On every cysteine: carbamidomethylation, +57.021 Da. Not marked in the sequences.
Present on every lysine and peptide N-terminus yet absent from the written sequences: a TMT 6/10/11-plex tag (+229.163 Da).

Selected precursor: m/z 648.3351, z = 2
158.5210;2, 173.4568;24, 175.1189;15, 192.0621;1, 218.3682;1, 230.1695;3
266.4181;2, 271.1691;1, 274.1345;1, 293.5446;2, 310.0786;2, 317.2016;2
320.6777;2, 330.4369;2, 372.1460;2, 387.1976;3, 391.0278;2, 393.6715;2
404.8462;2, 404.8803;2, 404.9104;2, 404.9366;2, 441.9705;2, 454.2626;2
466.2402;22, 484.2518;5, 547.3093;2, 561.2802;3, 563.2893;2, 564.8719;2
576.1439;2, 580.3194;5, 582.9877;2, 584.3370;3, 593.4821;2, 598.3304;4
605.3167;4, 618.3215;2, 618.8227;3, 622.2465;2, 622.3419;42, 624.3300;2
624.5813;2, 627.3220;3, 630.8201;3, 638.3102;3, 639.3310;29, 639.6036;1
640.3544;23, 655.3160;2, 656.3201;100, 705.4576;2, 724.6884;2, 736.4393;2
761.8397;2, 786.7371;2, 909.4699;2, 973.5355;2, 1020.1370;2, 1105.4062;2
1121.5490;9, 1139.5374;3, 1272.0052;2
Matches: {"SHSDPRPDR": "more likely than not, 80%", "another sequence or form": "less likely, 20%"}
Observed mass: 1294.656 Da
Identified fragments: 175.1189 y1, 230.1695 cleaved tag, 317.2016 b1, 320.6777 y5²⁺, 387.1976 y3, 454.2626 b2, 466.2402 int. DPRP, 561.2802 b8²⁺, 622.3419 y5-H2O, 638.3102 b4-H2O, 639.3310 precursor-H2O²⁺, 640.3544 y5, 656.3201 b4, 909.4699 b6, 1121.5490 b8

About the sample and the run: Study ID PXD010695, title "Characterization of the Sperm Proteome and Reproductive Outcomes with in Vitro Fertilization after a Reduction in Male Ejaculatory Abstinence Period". The specimen is from Homo sapiens. Sample details: material: sperm from semen; clinical group: normal. The protein sample was treated with trypsin for digestion. Instrument: Orbitrap Fusion, HCD.